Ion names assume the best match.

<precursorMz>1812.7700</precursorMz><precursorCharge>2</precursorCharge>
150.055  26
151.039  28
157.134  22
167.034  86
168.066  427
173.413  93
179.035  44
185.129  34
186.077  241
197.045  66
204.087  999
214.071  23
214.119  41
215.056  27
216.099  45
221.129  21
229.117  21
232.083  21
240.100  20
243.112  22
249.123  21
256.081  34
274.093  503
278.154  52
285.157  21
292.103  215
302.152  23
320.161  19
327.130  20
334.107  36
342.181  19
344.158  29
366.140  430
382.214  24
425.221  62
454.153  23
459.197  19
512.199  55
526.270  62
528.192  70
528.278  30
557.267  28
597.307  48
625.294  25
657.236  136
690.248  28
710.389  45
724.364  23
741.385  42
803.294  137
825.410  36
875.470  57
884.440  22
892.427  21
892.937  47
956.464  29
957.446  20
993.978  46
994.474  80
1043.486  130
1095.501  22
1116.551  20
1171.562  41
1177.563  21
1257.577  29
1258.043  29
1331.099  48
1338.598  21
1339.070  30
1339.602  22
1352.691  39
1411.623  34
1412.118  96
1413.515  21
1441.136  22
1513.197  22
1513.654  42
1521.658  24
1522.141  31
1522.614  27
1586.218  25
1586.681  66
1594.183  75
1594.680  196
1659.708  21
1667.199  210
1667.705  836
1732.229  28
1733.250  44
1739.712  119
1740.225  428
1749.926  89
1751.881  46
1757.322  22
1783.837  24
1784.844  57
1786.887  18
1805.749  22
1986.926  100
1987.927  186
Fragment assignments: 278.154 (y2); 425.221 (y3); 526.270 (y4); 597.307 (y5); 710.389 (y6); 825.410 (y7); 956.464 (y8); 1043.486 (y9); 185.129 (b2); 528.278 (b5); 741.385 (b7); 382.214 (b4-18); 625.294 (b6-17); 724.364 (b7-17); 157.134 (a2); 168.066 (HexNAc-2H2O oxonium); 186.077 (HexNAc-H2O oxonium); 204.087 (HexNAc oxonium); 274.093 (NeuAc-H2O oxonium); 292.103 (NeuAc oxonium); 366.140 (HexHexNAc oxonium); 512.199 (HexHexNAcFuc oxonium); 528.192 (Hex2HexNAc oxonium); 657.236 (HexHexNAcNeuAc oxonium); 892.427 (Y0^2); 993.978 (Y1^2); 1095.501 (Y2^2); 1257.577 (Y4^2); 1338.598 (Y5^2); 1986.926 (Y1); 214.119 (internal NV); 216.099 (internal SQ); 221.129 (internal TF-28); 229.117 (internal DL); 249.123 (internal TF); 302.152 (internal ATF-18); 320.161 (internal ATF); 334.107 (internal SMD); 344.158 (internal SQQ); 994.474 (Y1^2 iso1); 1987.927 (Y1 iso1)
Matches: {"ALSQQNVSMDLATFMK carrying about 1841 Da of N-glycan of unsettled composition": "90%"}
Precursor neutral mass: 3623.525 Da

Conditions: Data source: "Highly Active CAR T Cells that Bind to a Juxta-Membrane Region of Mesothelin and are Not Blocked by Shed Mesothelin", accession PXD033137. Taxon: Homo sapiens. Recorded for this sample: extract: anti-MSLN affinity-purified shed MSLN, trypsin digest; fraction: fraction 2. Digestion enzyme: trypsin. Analysis was carried out on Orbitrap Fusion.